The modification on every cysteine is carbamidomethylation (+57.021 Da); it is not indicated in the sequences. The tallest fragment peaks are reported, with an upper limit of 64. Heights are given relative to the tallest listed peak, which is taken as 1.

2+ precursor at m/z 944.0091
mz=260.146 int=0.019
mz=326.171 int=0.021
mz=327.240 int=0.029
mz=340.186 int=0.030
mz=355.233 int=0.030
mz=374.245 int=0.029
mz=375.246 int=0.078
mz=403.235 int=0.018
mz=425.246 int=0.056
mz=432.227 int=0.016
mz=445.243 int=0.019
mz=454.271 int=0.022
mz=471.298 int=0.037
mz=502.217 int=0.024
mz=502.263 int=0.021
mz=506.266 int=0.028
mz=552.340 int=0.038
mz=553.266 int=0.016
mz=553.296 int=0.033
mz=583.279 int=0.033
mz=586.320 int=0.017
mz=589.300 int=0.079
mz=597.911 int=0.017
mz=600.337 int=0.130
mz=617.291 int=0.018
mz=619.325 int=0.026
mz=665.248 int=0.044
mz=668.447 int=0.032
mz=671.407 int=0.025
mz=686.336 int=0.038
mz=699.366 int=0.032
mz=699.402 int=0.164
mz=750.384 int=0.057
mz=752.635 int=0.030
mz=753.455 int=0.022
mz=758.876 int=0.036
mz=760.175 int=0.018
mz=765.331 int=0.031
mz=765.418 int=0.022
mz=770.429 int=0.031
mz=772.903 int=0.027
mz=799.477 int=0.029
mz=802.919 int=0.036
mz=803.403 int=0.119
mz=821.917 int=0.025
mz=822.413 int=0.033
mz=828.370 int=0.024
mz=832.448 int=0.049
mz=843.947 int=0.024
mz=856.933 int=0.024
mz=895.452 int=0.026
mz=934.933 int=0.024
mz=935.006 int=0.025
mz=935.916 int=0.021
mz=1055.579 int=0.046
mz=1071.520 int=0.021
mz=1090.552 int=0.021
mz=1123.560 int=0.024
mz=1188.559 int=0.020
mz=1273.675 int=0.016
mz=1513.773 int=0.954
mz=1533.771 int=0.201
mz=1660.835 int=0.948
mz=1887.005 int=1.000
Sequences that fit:
1. LIFPEVVQENVETLEK, probability 90%
Modified residues: none
Formula: C86H139N19O28
Calculated monoisotopic mass: 1886.0037 Da
Mass error: -0.0 ppm
Matched intensity: 68%
Bonds covered: 7 of 15
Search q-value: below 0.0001
Protein: Ubiquitin-conjugating enzyme E2 6 (UBC6, P33296)
Organism: Saccharomyces cerevisiae
Measured neutral mass: 1886.004 Da
Fragment matches:
1887.01 p
1513.77 y13
1660.84 y14
699.40 b6
600.34 b5
832.45 y7
1055.58 b9
471.30 b4
553.30 internal PEVVQ
822.41 y14-NH3 2+
374.25 b3
619.33 y5
935.01 p-H2O 2+
821.92 y14-H2O 2+
326.17 internal PEV
1071.52 y9-H2O

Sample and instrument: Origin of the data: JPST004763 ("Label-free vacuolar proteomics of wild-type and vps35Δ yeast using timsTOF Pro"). The specimen is from Saccharomyces cerevisiae. Vacuoles were isolated from wild-type and vps35 deletion Saccharomyces cerevisiae grown to stationary phase and analysed by label-free proteomics. The aim was to identify retromer cargoes that accumulate in vacuoles when the retromer subunit Vps35 is missing. Experimental condition: strain: BY4741; material: isolated vacuoles; genotype: vps35 deletion; time: stationary phase. Proteins were subjected to digestion with trypsin. MS used: timsTOF Pro.